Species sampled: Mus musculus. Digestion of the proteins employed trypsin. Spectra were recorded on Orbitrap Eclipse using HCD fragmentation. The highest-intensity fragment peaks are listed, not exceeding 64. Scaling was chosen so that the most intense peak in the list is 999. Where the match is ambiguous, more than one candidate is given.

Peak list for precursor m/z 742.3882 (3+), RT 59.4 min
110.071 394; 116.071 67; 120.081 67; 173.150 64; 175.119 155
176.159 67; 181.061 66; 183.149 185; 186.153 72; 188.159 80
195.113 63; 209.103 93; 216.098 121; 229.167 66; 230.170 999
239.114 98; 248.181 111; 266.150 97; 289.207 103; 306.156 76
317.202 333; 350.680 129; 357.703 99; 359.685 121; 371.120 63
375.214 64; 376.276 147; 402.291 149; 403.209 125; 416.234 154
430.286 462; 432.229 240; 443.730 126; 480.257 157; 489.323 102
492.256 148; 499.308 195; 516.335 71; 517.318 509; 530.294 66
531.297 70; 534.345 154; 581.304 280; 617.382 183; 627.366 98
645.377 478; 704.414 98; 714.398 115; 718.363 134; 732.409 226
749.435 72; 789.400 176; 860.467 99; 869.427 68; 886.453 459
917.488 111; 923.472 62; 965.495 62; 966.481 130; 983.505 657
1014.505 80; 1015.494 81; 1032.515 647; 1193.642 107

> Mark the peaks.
{"y1 +R": 175.12, "y4 +GTF": 480.26, "y5 +T": 581.30, "y6 +H": 718.36, "y6++": 359.69, "y7 +A": 789.40, "y8 +P": 886.45, "y8++": 443.73, "y9 +P": 983.51, "y9++": 492.26, "y11 +PL": 1193.64, "b1 +[TMT6plex]-S": 317.20, "b2 +L": 430.29, "b3 +S": 517.32, "b4 +Q": 645.38, "b5 +S": 732.41, "b6 +Q": 860.47, "b7 +G": 917.49, "b8 +D": 1032.52, "y6-H2O++": 350.68, "y8-NH3": 869.43, "y9-H2O": 965.50, "y9-NH3": 966.48, "b3-H2O": 499.31, "b4-H2O": 627.37, "b5-H2O": 714.40, "b8-H2O": 1014.51, "b8-NH3": 1015.49, "a1": 289.21, "a2": 402.29, "a3": 489.32, "a4": 617.38, "a5": 704.41, "internal PP": 195.11, "internal AH": 209.10, "internal SQ": 216.10, "internal HT": 239.11, "internal PPA": 266.15, "internal PAH": 306.16, "internal PPAH": 403.21, "Imm-H": 110.07, "Imm-F": 120.08, "tag ion": 230.17}

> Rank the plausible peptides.
  [TMT6plex]-SLSQSQGDPLPPAHTGTFR (secure)

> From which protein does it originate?
Catenin delta-2 (Ctnnd2, O35927), residues 433 to 451.